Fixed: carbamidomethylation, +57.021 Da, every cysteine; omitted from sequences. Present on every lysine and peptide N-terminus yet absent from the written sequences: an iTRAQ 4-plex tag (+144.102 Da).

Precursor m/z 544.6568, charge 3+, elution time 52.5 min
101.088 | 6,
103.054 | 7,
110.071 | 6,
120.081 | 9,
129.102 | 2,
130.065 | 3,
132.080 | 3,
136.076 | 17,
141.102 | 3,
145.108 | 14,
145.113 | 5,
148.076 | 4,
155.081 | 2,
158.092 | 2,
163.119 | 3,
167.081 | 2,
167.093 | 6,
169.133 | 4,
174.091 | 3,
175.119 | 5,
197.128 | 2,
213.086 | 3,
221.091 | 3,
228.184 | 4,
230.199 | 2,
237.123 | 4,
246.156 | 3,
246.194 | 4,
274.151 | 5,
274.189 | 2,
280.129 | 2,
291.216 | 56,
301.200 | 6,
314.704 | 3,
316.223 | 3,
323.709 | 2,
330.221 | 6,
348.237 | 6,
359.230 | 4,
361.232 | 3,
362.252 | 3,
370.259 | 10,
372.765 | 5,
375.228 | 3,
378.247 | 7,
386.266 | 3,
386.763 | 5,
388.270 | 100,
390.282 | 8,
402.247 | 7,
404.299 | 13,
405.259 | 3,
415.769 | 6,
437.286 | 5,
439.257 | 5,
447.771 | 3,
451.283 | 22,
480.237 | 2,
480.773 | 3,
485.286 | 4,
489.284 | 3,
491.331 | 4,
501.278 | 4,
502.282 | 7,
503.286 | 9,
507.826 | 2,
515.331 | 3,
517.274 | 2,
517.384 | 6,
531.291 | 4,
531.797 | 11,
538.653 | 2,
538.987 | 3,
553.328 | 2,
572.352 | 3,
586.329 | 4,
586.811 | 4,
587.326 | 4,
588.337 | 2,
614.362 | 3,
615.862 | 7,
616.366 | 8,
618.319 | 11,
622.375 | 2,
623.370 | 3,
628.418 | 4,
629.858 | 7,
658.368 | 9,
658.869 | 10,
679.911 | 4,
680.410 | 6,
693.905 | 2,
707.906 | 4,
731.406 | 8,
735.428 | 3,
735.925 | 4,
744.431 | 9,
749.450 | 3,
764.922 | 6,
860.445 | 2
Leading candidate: EIKIEISELNR (99%)
Modifications: only the fixed ones; Precursor error: -0.7 ppm; Explained intensity: 21%; Bond coverage: 9 of 10; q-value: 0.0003; Protein's organism: Homo sapiens
Fragment matches:
175.119: y1
402.247: y3
531.291: y4
618.319: y5
731.406: y6
860.445: y7
623.370: y9++
679.911: y10++
274.151: b1
330.221: b3++
386.763: b4++
451.283: b5++
507.826: b6++
615.862: b8++
158.092: y1-NH3
614.362: y9-H2O++
378.247: b4-NH3++
246.156: a1
538.653: precursor-H2O+++
538.987: precursor-NH3+++
145.108: intact tag
616.366: b8++ 13C
680.410: y10++ 13C

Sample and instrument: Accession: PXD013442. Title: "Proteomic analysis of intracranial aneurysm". The sample was sourced from Homo sapiens. Conditions of this sample: material: brain vessel tissue; groups in itraq mix: control and three intracranial aneurysm subgroups (pooled). Proteins were subjected to digestion with trypsin. The instrument in this experiment was LTQ Orbitrap; ions were fragmented by HCD.